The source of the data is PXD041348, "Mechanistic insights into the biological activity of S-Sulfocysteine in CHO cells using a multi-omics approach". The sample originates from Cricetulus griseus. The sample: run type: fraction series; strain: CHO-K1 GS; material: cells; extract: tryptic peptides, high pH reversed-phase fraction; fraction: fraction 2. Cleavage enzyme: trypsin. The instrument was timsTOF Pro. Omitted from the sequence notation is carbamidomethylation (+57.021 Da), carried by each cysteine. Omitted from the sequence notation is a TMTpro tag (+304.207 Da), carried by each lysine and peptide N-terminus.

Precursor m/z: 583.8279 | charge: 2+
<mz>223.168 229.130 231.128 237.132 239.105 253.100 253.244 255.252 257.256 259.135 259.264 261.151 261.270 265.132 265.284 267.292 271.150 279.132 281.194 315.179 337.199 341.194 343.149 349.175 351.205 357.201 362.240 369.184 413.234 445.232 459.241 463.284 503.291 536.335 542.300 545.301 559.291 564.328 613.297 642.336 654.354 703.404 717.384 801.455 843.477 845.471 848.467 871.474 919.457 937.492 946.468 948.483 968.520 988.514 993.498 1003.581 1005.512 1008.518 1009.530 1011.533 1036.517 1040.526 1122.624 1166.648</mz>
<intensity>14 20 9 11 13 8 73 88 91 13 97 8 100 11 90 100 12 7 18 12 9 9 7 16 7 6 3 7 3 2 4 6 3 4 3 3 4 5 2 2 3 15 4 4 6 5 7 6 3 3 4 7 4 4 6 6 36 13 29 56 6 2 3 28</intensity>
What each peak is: no ion series assigned
Top candidate: unknown
Neutral mass: 1165.641 Da